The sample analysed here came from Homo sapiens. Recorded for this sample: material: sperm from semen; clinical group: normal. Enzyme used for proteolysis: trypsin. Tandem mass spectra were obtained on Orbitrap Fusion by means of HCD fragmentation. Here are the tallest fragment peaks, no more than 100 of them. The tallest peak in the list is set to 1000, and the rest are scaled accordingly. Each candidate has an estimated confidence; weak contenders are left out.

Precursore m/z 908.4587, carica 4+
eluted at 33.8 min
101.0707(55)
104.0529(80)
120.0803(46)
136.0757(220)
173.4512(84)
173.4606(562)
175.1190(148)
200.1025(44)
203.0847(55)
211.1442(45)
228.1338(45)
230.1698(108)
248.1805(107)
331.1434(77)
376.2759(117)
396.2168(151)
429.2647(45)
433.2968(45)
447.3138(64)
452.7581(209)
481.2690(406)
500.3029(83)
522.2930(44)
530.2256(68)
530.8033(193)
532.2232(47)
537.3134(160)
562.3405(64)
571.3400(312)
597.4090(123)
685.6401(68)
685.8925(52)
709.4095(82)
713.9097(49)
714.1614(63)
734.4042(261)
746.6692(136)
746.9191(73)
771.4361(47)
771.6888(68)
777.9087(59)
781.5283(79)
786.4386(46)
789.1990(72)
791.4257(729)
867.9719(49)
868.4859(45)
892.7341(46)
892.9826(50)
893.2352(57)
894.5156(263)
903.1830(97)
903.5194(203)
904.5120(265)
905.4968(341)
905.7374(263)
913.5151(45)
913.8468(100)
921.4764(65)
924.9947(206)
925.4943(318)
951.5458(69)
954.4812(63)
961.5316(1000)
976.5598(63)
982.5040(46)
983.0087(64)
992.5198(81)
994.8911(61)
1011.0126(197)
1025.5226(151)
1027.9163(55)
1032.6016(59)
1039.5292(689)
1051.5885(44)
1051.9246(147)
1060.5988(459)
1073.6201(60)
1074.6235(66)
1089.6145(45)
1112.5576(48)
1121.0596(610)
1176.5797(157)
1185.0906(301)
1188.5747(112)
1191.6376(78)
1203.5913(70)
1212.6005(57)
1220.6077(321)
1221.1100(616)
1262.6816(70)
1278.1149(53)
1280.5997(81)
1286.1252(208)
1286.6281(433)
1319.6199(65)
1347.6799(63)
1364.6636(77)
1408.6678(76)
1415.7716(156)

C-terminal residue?
R, that is, arginine.

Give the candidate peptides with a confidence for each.
(+229.16)-QAAAYGLGVMAQYGGDNYRPFC(+57.02)TEALPLLVR
Match probability: 90%

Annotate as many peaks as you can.
b8 at 961.5316, b6 at 791.4257, y18^2 at 1039.5292, y21^2 M+1 at 1221.1100, y19^2 at 1121.0596, b9 at 1060.5988, y22^2 M+1 at 1286.6281, y21^2 at 1220.6077, y15^2 M+1 at 925.4943, b4 at 571.3400, y20^2 at 1185.0906, b7 at 904.5120, b5 at 734.4042, immonium Y at 136.0757, y22^2 at 1286.1252, y15^2 at 924.9947, y17^2 at 1011.0126, y20-NH3^2 at 1176.5797, y12 at 1415.7716, y1 at 175.1190, y5 at 597.4090, intact tag at 230.1698, b3 at 500.3029, immonium M at 104.0529, y7 at 781.5283, b10 at 1191.6376, internal MAQ at 331.1434, b11 at 1262.6816, y16^2 M+1 at 983.0087, a9 at 1032.6016, internal MA at 203.0847, immonium Q at 101.0707, y14^2 at 867.9719, immonium F at 120.0803, y13^2 at 786.4386, y16^2 at 982.5040, internal LP at 211.1442, internal GLG at 228.1338, b2 at 429.2647, internal AQ at 200.1025

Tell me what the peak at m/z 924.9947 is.
The peak at m/z 924.9947 is assigned to y15^2, which represents the last 15 residues (NYRPFCTEALPLLVR), charge 2+.

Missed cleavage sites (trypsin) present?
None.

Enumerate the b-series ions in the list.
b2, b3, b4, b5, b6, b7, b8, b9, b10 and b11.

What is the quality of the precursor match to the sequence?
A theoretical m/z of 908.4654 puts the error at -7.4 ppm.